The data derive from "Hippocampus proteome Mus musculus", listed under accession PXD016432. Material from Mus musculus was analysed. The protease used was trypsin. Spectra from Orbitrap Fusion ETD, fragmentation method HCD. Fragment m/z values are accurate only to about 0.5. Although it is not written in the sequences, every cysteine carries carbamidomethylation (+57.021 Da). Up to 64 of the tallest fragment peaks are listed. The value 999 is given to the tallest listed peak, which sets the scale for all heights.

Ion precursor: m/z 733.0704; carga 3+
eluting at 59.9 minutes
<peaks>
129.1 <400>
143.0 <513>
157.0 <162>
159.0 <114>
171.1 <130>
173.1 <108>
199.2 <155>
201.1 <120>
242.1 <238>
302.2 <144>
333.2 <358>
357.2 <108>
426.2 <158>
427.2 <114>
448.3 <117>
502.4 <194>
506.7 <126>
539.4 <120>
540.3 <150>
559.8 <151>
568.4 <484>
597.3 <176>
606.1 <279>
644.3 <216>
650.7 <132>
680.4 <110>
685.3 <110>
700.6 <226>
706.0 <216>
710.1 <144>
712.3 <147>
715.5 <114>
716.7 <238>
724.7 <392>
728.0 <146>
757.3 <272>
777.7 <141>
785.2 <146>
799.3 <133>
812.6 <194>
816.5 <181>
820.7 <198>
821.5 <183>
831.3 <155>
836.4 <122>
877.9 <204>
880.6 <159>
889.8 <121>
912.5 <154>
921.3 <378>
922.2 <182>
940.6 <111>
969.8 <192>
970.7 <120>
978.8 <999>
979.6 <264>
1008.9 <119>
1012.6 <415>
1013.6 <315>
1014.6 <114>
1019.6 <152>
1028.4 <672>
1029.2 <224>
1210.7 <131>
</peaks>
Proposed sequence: [Carbamyl]-VVDSLQLTGTKPVATPVDWK [good, 85%]
Modifications: carbamylation on the N-terminus
Bond coverage: 10 of 19
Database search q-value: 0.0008
Neutral mass: 2196.189 Da
Fragment matches: 129.1 is y1-H2O, 143.0 is b1, 159.0 is imm W, 242.1 is b2, 333.2 is y2, 357.2 is b3, 426.2 is b4-H2O, 448.3 is y3, 539.4 is b5-H2O, 644.3 is y5, 685.3 is b6, 700.6 is y13^2+, 757.3 is y14^2+, 777.7 is b15^2+, 816.5 is y7, 921.3 is y17^2+, 978.8 is y18^2+, 1012.6 is y9, 1013.6 is y9 13C, 1028.4 is y19^2+